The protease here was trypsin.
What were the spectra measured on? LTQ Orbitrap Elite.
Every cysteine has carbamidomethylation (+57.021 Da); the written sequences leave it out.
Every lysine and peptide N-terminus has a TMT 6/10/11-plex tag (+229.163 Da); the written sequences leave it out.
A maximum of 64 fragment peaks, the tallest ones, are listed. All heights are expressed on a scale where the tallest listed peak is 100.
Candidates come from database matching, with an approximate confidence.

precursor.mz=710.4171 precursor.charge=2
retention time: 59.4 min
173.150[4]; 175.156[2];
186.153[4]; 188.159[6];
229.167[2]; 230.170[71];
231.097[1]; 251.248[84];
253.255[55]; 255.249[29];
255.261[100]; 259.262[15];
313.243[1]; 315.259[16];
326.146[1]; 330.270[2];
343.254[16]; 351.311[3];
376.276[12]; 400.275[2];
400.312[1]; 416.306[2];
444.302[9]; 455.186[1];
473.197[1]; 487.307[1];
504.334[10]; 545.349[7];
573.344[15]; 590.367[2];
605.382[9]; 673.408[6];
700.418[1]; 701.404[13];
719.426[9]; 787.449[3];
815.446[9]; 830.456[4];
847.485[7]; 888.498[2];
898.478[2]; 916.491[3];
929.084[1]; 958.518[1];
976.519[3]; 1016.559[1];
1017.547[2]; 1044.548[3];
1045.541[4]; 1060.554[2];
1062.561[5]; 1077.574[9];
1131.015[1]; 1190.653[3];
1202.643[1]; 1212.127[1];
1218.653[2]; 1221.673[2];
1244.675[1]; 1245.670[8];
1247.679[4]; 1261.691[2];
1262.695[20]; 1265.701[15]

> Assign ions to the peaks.
376.276 (y1 +K), 504.334 (y2 +Q), 605.382 (y3 +T), 719.426 (y4 +N), 847.485 (y5 +Q), 976.519 (y6 +E), 1077.574 (y7 +T), 343.254 (b1 +L), 444.302 (b2 +T), 573.344 (b3 +E), 701.404 (b4 +Q), 815.446 (b5 +N), 916.491 (b6 +T), 1044.548 (b7 +Q), 487.307 (y2-NH3), 830.456 (y5-NH3), 958.518 (y6-H2O), 1060.554 (y7-NH3), 898.478 (b6-H2O), 315.259 (a1), 416.306 (a2), 545.349 (a3), 673.408 (a4), 787.449 (a5), 888.498 (a6), 1016.559 (a7), 473.197 (internal-TEQN), 230.170 (whole tag)

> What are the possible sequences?
LTEQNTQK
Reliability: confident
Runners-up: nothing close

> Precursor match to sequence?
We calculate m/z 710.4140, so the error is +4.3 ppm.

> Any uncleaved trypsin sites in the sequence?
Zero.

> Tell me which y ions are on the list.
y1, y2, y3, y4, y5, y6 and y7.